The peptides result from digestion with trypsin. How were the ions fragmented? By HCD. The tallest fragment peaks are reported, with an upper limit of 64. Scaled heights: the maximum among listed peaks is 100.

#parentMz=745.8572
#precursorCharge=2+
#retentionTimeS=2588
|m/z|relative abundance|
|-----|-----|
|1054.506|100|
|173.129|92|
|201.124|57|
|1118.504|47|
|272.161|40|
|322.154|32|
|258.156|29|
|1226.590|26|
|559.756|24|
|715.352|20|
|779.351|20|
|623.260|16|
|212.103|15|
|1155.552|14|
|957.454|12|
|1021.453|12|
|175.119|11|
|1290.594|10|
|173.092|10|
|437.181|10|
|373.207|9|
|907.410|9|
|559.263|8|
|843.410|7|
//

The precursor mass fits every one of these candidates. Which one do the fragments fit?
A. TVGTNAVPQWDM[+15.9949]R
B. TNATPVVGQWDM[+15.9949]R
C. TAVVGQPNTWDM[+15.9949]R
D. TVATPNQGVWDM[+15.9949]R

Answer: D

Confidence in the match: 99%
Interpreted peaks:
m/z 173.092: int(AT)
m/z 173.129: a2
m/z 175.119: y1
m/z 201.124: b2
m/z 212.103: int(PN)
m/z 258.156: y2-CH4SO
m/z 272.161: b3
m/z 322.154: y2
m/z 373.207: b4
m/z 437.181: y3
m/z 559.263: y4-CH4SO
m/z 559.756: y9++
m/z 623.260: y4
m/z 715.352: y6-CH4SO
m/z 779.351: y6
m/z 843.410: y7-CH4SO
m/z 907.410: y7
m/z 957.454: y8-CH4SO
m/z 1021.453: y8
m/z 1054.506: y9-CH4SO
m/z 1118.504: y9
m/z 1155.552: y10-CH4SO
m/z 1226.590: y11-CH4SO
m/z 1290.594: y11